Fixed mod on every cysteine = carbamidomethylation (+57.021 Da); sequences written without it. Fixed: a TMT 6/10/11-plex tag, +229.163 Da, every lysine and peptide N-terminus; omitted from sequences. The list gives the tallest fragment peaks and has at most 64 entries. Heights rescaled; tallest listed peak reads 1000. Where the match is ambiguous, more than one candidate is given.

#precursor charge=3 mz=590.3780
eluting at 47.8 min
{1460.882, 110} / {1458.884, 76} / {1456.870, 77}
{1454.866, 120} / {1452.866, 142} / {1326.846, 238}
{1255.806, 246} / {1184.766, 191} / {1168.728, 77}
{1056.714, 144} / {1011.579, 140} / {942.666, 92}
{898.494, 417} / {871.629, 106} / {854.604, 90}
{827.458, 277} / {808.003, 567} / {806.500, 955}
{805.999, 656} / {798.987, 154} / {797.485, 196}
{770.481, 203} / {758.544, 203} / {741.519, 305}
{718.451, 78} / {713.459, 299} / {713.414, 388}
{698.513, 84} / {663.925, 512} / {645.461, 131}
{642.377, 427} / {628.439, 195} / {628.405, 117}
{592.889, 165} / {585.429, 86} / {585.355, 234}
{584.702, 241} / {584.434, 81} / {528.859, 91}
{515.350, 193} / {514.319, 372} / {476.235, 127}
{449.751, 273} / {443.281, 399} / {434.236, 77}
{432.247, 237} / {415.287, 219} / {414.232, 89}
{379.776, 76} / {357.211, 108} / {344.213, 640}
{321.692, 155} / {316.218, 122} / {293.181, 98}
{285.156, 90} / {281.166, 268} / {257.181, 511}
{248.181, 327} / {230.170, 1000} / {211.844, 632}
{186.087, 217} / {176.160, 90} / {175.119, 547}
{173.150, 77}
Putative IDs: {"NVAAGANAILLKR": "99%"}
Modifications: only the fixed ones
Chemical formula: C73[13C]8H143N21[15N]2O20
Mass error: +1.9 ppm
Matched intensity: 57%
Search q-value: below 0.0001
Annotation:
{1460.882, 110} (none) / {1458.884, 76} (none) / {1456.870, 77} (none)
{1454.866, 120} (none) / {1452.866, 142} (none) / {1326.846, 238} (y11)
{1255.806, 246} (y10) / {1184.766, 191} (y9) / {1168.728, 77} (none)
{1056.714, 144} (y7) / {1011.579, 140} (b9) / {942.666, 92} (y6)
{898.494, 417} (b8) / {871.629, 106} (y5) / {854.604, 90} (y5-NH3)
{827.458, 277} (b7) / {808.003, 567} (none) / {806.500, 955} (none)
{805.999, 656} (none) / {798.987, 154} (none) / {797.485, 196} (none)
{770.481, 203} (none) / {758.544, 203} (y4) / {741.519, 305} (y4-NH3)
{718.451, 78} (none) / {713.459, 299} (y12++) / {713.414, 388} (b6)
{698.513, 84} (none) / {663.925, 512} (y11++) / {645.461, 131} (y3)
{642.377, 427} (b5) / {628.439, 195} (y3-NH3) / {628.405, 117} (y10++)
{592.889, 165} (y9++) / {585.429, 86} (none) / {585.355, 234} (b4)
{584.702, 241} (prec-NH3+++) / {584.434, 81} (int LLK) / {528.859, 91} (y7++)
{515.350, 193} (y2-NH3) / {514.319, 372} (b3) / {476.235, 127} (none)
{449.751, 273} (none) / {443.281, 399} (b2) / {434.236, 77} (none)
{432.247, 237} (none) / {415.287, 219} (a2) / {414.232, 89} (none)
{379.776, 76} (y4++) / {357.211, 108} (none) / {344.213, 640} (b1)
{321.692, 155} (none) / {316.218, 122} (a1) / {293.181, 98} (none)
{285.156, 90} (none) / {281.166, 268} (none) / {257.181, 511} (none)
{248.181, 327} (none) / {230.170, 1000} (whole tag) / {211.844, 632} (none)
{186.087, 217} (int AN) / {176.160, 90} (none) / {175.119, 547} (y1)
{173.150, 77} (none)

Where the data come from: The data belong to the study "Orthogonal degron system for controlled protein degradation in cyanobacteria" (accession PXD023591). The specimen is from Synechococcus elongatus PCC 7942 = FACHB-805. Acetone precipitation, TFE-assisted reduction/alkylation, trypsin/LysC digestion, C18 StageTip cleanup, TMT labelling and pooling; nanoLC C18 125-min gradient on Q Exactive HF-X, top-15 HCD DDA. The sample: strain: PCC 7942; method: TMT labelling, nanoLC-MS/MS Q Exactive HF-X, HCD DDA; mixed conditions: uninduced, 2 h induced, 4 h induced degron system (3 replicates each). The proteins were cleaved with trypsin.